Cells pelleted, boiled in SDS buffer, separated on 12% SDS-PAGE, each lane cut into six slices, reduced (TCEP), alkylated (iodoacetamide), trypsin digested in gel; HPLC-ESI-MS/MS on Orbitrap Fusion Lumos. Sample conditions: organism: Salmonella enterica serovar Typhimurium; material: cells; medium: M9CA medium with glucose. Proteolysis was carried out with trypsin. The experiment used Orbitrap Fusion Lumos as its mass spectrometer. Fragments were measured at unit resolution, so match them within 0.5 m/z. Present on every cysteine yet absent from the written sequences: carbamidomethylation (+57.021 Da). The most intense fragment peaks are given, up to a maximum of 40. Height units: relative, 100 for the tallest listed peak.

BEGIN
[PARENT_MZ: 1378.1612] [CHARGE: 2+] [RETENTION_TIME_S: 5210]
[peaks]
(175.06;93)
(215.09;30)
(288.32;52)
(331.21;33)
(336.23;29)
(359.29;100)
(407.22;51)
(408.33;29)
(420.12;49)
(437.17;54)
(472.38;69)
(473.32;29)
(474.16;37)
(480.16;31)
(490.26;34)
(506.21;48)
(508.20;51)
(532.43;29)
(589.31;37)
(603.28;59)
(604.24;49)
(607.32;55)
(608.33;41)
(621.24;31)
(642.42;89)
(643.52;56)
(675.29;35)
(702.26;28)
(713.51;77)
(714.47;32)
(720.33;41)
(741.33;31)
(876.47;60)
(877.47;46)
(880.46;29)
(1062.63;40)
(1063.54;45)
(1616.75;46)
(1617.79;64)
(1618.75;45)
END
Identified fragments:
175.06 y(1)
288.32 y(2)
359.29 y(3)
472.38 y(4)
642.42 y(6)
713.51 y(7)
876.47 y(8)
1062.63 y(10)
1616.75 y(16)
215.09 b(2)
621.24 b(6)
720.33 b(7)
880.46 b(8)
532.43 b(5)-H2O
603.28 b(6)-H2O
702.26 b(7)-H2O
407.22 a(4)
473.32 y(4) 13C
714.47 y(7) 13C
Best candidate: LTGYDAVCMQPNSGAQGEYAGLLAIR (prob. 0.99)
Modified residues: only the fixed ones | Molecular formula: C118H187N33O39S2 | Calculated mass: 2754.3105 Da | Error: -1.0 ppm | Matched intensity: 52% | Bonds covered: 13 of 25 | Observed mass: 2754.308 Da | Order not shown by the fragments: L1-T2, G3-A6, M9-Q10, P11-Q16, G17-E18, G21-L22